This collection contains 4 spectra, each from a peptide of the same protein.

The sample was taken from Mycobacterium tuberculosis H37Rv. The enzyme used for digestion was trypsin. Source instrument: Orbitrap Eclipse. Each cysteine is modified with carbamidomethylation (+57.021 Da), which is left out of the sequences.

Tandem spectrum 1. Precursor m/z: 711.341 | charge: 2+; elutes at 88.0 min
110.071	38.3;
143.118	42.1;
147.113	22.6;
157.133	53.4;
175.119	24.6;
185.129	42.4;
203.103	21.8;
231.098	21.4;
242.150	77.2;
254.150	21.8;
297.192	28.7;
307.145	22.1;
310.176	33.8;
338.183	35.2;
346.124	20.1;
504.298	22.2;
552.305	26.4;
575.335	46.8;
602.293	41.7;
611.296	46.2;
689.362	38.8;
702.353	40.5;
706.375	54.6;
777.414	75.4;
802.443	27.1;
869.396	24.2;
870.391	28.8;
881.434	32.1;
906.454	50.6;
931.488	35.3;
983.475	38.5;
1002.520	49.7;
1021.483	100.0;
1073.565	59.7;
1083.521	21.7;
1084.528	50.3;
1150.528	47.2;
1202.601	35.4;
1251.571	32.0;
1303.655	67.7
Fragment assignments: y1 +R at 175.119 | y4 +MVV at 504.298 | y5 +A at 575.335 | y6 +M at 706.375 | y7 +A at 777.414 | y8 +E at 906.454 | y9 +D at 1021.483 | y10 +E at 1150.528 | y11 +T at 1251.571 | b3-H2O at 254.150 | a2 at 143.118 | TED internal at 346.124
Putative peptide: GLTEDEAMAMVVR
ID confidence: very strong, 99%
Likely also present: LAGMTGTAQTEAAELHEIYK, charge 3, m/z 712.02; its peaks: y1 at 147.113 | b2 at 185.129 | b3 at 242.150 | y2 at 310.176 | y4 at 552.305 | y5 at 689.362 | y6 at 802.443 | y7 at 931.488 | y9 at 1073.565 | y10 at 1202.601 | y11 at 1303.655

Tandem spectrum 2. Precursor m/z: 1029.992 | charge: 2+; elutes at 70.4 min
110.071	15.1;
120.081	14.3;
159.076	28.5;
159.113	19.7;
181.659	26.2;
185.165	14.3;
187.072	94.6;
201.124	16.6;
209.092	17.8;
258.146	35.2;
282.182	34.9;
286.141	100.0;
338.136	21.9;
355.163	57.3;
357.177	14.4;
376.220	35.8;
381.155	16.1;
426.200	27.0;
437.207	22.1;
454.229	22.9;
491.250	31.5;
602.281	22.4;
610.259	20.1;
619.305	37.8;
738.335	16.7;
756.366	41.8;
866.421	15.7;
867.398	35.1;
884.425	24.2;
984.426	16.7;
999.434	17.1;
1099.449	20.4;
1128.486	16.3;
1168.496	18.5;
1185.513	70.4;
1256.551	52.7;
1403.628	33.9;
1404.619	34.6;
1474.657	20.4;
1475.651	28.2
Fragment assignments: y4 at 376.220 | y5 +D at 491.250 | y6 +Q at 619.305 | y7 +H at 756.366 | y8 +Q at 884.425 | y10 +ED at 1128.486 | y11 +G at 1185.513 | y12 +A at 1256.551 | y13 +F at 1403.628 | y14 +A at 1474.657 | b2 +GE at 187.072 | b3 +V at 286.141 | y2-NH3 at 201.124 | y6-NH3 at 602.281 | y8-H2O at 866.421 | y8-NH3 at 867.398 | y11-NH3 at 1168.496 | a2 at 159.076 | a3 at 258.146 | DQH internal at 381.155 | immonium H at 110.071 | immonium F at 120.081 | y14 M+1 at 1475.651
Putative peptide: GEVLSVAFAGEDQHQDTGAK
ID confidence: very strong, 99%

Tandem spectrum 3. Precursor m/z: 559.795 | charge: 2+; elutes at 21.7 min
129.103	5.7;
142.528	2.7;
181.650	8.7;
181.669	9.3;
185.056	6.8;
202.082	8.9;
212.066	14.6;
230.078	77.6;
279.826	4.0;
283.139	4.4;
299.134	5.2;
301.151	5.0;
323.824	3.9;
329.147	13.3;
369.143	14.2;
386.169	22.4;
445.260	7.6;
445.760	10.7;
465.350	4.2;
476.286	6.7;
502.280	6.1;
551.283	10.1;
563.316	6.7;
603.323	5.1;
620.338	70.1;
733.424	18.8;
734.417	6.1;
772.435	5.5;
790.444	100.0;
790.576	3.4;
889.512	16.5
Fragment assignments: y4 at 476.286 | y5 +S at 563.316 | y6 +G at 620.338 | y7 +I at 733.424 | y8 +G at 790.444 | y9 +V at 889.512 | y9^2 at 445.260 | y10^2 +N at 502.280 | b2 +DN at 230.078 | b3 +V at 329.147 | b4 +G at 386.169 | y1-H2O at 129.103 | y8-H2O at 772.435 | b2-H2O at 212.066 | b4-NH3 at 369.143 | a2 at 202.082 | a3 at 301.151 | precursor-NH3^2 at 551.283
Putative peptide: DNVGIGSSNKK
ID confidence: very strong, 99%

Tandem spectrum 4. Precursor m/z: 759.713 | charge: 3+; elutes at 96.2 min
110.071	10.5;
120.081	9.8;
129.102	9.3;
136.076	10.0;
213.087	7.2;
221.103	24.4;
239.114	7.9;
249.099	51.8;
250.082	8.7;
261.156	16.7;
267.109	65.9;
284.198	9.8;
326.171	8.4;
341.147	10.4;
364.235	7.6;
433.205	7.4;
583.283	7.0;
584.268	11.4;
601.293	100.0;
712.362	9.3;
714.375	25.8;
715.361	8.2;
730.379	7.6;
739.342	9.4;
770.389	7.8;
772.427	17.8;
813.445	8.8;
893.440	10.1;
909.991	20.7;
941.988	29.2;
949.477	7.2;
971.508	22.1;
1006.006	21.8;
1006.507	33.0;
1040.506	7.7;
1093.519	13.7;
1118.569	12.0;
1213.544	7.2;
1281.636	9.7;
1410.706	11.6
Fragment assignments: y2 +NK at 261.156 | y4 +GD at 433.205 | y6 +PA at 601.293 | y7 +I at 714.375 | y8 +V at 813.445 | y10 +GT at 971.508 | y11 +F at 1118.569 | y12 +Y at 1281.636 | y13 +E at 1410.706 | y18^2 at 1006.006 | b2 +EH at 267.109 | b6 at 739.342 | y1-H2O at 129.102 | y6-H2O at 583.283 | y6-NH3 at 584.268 | b2-H2O at 249.099 | a2 at 239.114 | PD internal at 213.087 | PDI internal at 326.171 | PAGD internal at 341.147 | PDIFKE internal at 730.379 | immonium H at 110.071 | immonium F at 120.081 | immonium Y at 136.076 | y18^2 M+1 at 1006.507
Putative peptide: EHPDIFKEYFGTVIPAGDNK
ID confidence: very strong, 99%

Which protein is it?
Iron-sulfur cluster assembly SufBD family protein Rv1461 (Rv1461, P9WFP7).

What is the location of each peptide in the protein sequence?
EHPDIFKEYFGTVIPAGDNK (174-193), DNVGIGSSNKK (460-470), GEVLSVAFAGEDQHQDTGAK (692-711), GLTEDEAMAMVVR (803-815).

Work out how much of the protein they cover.
64 of 846 residues; coverage 8%.